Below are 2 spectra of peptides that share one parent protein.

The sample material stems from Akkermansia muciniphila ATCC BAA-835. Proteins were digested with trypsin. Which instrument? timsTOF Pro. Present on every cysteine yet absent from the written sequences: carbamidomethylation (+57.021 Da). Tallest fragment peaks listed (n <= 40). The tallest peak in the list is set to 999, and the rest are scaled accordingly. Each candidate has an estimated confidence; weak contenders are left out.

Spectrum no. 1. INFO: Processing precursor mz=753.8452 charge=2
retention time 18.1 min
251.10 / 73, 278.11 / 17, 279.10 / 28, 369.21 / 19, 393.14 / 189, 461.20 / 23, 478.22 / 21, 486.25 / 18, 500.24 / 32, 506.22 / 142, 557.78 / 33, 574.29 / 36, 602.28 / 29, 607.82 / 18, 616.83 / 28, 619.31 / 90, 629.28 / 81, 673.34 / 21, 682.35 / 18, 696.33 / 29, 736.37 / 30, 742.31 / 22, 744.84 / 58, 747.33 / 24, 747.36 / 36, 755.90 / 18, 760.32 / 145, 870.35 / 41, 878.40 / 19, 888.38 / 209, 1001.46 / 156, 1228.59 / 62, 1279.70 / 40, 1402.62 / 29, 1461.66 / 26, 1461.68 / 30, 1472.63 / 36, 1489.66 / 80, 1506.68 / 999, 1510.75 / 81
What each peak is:
| m/z | ion |
|---|---|
| 369.21 | y3 +GHR |
| 500.24 | y4 +M |
| 629.28 | y5 +E |
| 760.32 | y6 +M |
| 888.38 | y7 +Q |
| 1001.46 | y8 +L |
| 557.78 | y9²⁺ +L |
| 1228.59 | y10 +N |
| 696.33 | y11²⁺ +Y |
| 279.10 | b2 +DY |
| 393.14 | b3 +N |
| 506.22 | b4 +L |
| 619.31 | b5 +L |
| 747.36 | b6 +Q |
| 878.40 | b7 +M |
| 742.31 | y6-H2O |
| 870.35 | y7-H2O |
| 602.28 | b5-NH3 |
| 251.10 | a2 |
| 744.84 | parent-H2O²⁺ |
| 1506.68 | parent |
Putative peptide: DYNLLQMEMGHR (prob. 0.99)

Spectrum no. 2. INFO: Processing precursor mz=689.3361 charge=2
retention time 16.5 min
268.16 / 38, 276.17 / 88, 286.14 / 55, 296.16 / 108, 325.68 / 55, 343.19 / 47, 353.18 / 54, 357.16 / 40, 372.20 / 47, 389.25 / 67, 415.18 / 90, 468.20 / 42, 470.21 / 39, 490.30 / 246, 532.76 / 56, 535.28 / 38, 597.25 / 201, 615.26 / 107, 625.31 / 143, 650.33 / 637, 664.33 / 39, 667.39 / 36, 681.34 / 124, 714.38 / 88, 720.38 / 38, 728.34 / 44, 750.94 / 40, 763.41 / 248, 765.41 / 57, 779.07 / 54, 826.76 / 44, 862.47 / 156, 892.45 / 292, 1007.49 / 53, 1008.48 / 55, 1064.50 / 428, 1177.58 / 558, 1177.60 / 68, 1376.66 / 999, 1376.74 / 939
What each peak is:
| m/z | ion |
|---|---|
| 276.17 | y2 +TR |
| 389.25 | y3 +I |
| 490.30 | y4 +T |
| 650.33 | y5 +C |
| 763.41 | y6 +I |
| 892.45 | y7 +E |
| 1007.49 | y8 +D |
| 1064.50 | y9 +G |
| 532.76 | y9²⁺ |
| 1177.58 | y10 +L |
| 615.26 | b6 |
| 728.34 | b7 +I |
| 296.16 | b3-H2O |
| 353.18 | b4-H2O |
| 597.25 | b6-H2O |
| 286.14 | LGD internal |
| 415.18 | LGDE internal |
| 1008.48 | y8 isotope |
Putative peptide: EALGDEICTITR (prob. 0.99)

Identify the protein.
Integrase family protein (Amuc_1659, B2UM34).

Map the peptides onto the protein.
EALGDEICTITR (39-50), DYNLLQMEMGHR (311-322).

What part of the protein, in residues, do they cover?
Sequence coverage is 7% (24 of 366 residues).